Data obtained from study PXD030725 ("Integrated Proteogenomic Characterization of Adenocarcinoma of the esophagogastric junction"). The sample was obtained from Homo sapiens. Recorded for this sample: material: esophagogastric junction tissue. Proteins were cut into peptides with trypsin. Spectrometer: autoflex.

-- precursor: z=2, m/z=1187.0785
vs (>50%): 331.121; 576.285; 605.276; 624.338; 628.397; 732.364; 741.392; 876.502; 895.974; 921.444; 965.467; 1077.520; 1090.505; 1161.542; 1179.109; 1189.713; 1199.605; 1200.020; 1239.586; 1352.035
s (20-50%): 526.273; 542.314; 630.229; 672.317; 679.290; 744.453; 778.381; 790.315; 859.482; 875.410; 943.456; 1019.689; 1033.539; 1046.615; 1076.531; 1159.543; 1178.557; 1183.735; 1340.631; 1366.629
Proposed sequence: FSSDELQILTYQLC[+57.0215]HTYVR
Conf.: 60%
Observed mass: 2372.142 Da
Labelled peaks: 1076.531 [y8] | 1239.586 [y9] | 1340.631 [y10] | 679.290 [b6] | 895.974 [y14-NH3(2+)] | 790.315 [b7-NH3] | 1178.557 [p-NH3(2+)]